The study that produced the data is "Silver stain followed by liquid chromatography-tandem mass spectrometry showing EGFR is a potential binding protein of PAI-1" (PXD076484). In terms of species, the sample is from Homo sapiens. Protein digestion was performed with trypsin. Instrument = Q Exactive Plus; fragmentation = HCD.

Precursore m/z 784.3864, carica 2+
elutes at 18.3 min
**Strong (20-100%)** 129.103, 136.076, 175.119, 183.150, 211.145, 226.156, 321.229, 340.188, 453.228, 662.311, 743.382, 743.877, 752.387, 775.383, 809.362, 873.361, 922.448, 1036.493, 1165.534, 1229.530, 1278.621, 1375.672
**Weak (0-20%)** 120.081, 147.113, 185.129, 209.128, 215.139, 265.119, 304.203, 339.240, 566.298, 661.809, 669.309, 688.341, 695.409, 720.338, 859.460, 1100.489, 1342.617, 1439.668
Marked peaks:
120.081,imm F
175.119,y1
209.128,b2-NH3
226.156,b2
321.229,b3-H2O
339.240,b3
340.188,PLE internal
453.228,y3
669.309,y5
688.341,y12-CH4SO 2+
695.409,b6
720.338,y12 2+
752.387,precursor-CH4SO 2+
775.383,precursor-H2O 2+
809.362,y7-CH4SO
873.361,y7
922.448,y8-CH4SO
1036.493,y9-CH4SO
1100.489,y9
1165.534,y10-CH4SO
1229.530,y10
1278.621,y11-CH4SO
1342.617,y11
1375.672,y12-CH4SO
1439.668,y12
Possible peptides:
1. KPLENLGM[Oxidation]TDMFR: 0.99
Elemental formula: C67H110N18O21S2
Calculated monoisotopic mass: 1566.7534 Da
Source protein: Plasminogen activator inhibitor 1 (SERPINE1, P05121)
Species: Homo sapiens